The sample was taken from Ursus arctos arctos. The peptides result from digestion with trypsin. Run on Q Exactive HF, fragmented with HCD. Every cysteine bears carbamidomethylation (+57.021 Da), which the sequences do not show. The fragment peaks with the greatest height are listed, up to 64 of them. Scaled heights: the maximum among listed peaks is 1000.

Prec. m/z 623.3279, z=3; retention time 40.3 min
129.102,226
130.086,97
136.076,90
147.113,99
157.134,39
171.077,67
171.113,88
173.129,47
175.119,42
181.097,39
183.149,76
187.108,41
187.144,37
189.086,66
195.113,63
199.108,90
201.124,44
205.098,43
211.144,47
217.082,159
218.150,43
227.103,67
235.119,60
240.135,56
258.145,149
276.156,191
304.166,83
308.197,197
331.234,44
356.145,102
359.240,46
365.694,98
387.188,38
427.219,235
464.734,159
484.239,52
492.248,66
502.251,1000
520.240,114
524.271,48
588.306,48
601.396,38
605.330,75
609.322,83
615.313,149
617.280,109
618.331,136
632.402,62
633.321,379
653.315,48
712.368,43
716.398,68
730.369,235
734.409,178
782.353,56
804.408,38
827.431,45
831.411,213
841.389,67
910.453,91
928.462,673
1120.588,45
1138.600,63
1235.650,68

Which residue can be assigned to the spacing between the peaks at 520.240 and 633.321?
It works out to 113.081, which fits leucine or isoleucine (L/I) (residue mass 113.084).

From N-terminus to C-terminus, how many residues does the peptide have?
17 residues.

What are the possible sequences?
TDVGFLPPLPTLDPEEK
Chance of being right: 99%

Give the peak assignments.
129.10 → y1-18
130.09 → y1-17
147.11 → y1
171.11 → int PT-28
181.10 → int PT-18
183.15 → int LP-28
189.09 → a2
195.11 → int PP
199.11 → int PT
205.10 → int GF
211.14 → int LP
217.08 → b2
227.10 → int PE
258.15 → y2-18
276.16 → y2
304.17 → int VGF
308.20 → int LPP
356.15 → int PEE
387.19 → y3-18
427.22 → int PTLD
464.73 → y8(2+)
484.24 → y4-18
492.25 → a5
502.25 → y4
520.24 → b5
524.27 → int PTLDP
605.33 → a6
609.32 → y11-18(2+)
615.31 → b6-18
617.28 → y5
618.33 → y11(2+)
633.32 → b6
653.32 → int PTLDPE
712.37 → b7-18
827.43 → b8
831.41 → y7
910.45 → y8-18
928.46 → y8
1235.65 → y11

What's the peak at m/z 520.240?
The peak at m/z 520.240 is the ion b5, which here means the first 5 residues (TDVGF), charge 1+.

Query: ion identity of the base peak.
The m/z 502.251 peak is y4, meaning the last 4 residues (PEEK), charge 1+.